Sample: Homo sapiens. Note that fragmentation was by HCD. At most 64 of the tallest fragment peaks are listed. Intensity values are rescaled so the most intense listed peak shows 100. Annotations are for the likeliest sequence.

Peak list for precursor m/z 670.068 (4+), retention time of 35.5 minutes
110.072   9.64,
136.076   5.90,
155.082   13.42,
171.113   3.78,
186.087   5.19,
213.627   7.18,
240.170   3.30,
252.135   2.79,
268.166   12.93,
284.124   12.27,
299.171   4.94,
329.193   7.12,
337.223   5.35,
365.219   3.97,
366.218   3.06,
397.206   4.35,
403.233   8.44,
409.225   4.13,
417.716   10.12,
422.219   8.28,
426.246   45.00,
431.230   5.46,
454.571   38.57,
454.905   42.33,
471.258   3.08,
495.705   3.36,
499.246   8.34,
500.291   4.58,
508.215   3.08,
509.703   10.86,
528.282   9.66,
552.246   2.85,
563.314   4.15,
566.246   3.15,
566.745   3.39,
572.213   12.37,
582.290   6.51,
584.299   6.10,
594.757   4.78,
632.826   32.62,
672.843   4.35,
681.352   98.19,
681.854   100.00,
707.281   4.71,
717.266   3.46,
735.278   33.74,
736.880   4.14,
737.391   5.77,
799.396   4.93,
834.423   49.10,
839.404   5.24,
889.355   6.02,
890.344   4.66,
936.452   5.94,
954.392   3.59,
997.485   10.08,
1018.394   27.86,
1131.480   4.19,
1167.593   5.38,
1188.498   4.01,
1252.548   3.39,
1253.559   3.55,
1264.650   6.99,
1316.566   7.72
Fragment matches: y3+ (329.19), y4+ (426.25), y4++ (213.63), y8+ (834.42), y8++ (417.72), y9+ (997.49), y9++ (499.25), y11+ (1167.59), y11++ (584.30), y12+ (1264.65), y12++ (632.83), y12+++ (422.22), y13++ (681.35), y13+++ (454.57), b5+ (572.21), b6+ (735.28), b8+ (889.36), b9+ (1018.39), b9++ (509.70), b10+ (1131.48), b10++ (566.25), b11+ (1188.50), b11++ (594.76), b12+ (1316.57), y13-NH3++ (672.84), b5-CH4SO+ (508.22), b6-H2O+ (717.27), b9-CH4SO+ (954.39), a6+ (707.28), int PG (155.08), int LG (171.11), int GQ (186.09), int PPG (252.14), int PGL (268.17), int PGE (284.12), int LGQ (299.17), int PPGL (365.22), int PGEL (397.21), int PGLY (431.23), int PPGLY (528.28), int PGELGQ (582.29), imm. H (110.07), imm. Y (136.08), y13+++ 13C (454.91), b10++ 13C (566.75), y13++ 13C (681.85)
Rank 1: ASM(+15.99)HEYPGELGQPPGLYPSSHPPGR, 0.99
Theoretical neutral mass: 2676.2391 Da
Share of listed intensity explained: 90%
Protein: Voltage-dependent L-type calcium channel subunit beta-1 (CACNB1, Q02641)
Protein positions: 463-487
Species: Homo sapiens
Measured neutral mass: 2676.243 Da